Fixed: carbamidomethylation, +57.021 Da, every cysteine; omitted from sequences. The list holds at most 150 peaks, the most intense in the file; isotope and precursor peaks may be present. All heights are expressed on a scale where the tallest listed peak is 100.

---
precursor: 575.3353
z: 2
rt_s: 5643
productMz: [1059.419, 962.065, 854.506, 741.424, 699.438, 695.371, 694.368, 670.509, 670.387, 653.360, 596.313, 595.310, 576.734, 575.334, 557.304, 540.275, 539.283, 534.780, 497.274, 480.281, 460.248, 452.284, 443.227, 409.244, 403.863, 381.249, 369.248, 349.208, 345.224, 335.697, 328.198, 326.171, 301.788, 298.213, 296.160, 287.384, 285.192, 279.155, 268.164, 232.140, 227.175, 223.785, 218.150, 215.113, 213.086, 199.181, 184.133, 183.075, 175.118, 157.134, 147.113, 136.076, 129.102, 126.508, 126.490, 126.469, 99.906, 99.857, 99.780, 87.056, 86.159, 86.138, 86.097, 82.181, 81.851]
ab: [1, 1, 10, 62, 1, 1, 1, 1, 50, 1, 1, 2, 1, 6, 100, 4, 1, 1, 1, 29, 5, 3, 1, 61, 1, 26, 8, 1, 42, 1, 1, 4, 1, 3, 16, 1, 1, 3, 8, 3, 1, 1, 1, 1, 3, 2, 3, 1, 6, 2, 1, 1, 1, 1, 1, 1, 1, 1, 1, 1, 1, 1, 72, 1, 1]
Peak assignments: 175.118 y1 +R; 232.140 y2 +G; 345.224 y3 +I; 460.248 y4 +D; 557.304 y5 +P; 279.155 y5 2+; 670.387 y6 +L; 335.697 y6 2+; 741.424 y7 +A; 854.506 y8 +L; 183.075 b2 +(pyro)-QA; 296.160 b3 +I; 409.244 b4 +L; 480.281 b5 +A; 215.113 y2-NH3; 328.198 y3-NH3; 443.227 y4-NH3; 540.275 y5-NH3; 653.360 y6-NH3; 268.164 a3; 381.249 a4; 452.284 a5; 575.334 prec 2+; 199.181 internal IL-CO; 213.086 internal PD; 227.175 internal IL; 298.213 internal AIL; 326.171 internal LPD; 369.248 internal AILA; 86.097 immonium L/I
Proposed peptides: {"(pyro)-QAILALPDIGR": "99%"}
Modifications: cyclisation to pyroglutamate on the N-terminus | Chemical formula: C52H88N14O15 | Theoretical neutral mass: 1148.6554 Da | Explained intensity: 95% | Backbone bonds with an ion: 9 of 10 | Source protein: Mediator of RNA polymerase II transcription subunit 9 (MED9, A0A8S9A2N8) | Position in protein: 122-132 | Observed mass: 1148.656 Da | Residues the ladder does not order: Q1-A2

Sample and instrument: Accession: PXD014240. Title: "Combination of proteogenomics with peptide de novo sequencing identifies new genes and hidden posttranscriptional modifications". Sample: Sordaria macrospora. Sample details: strain: R19027 (wild type); genotype: wild type; genome: PRJNA391581; material: mycelium; time: 7 days; medium: BMM liquid medium; method: trypsin digestion, pH 8. Proteolysis: trypsin.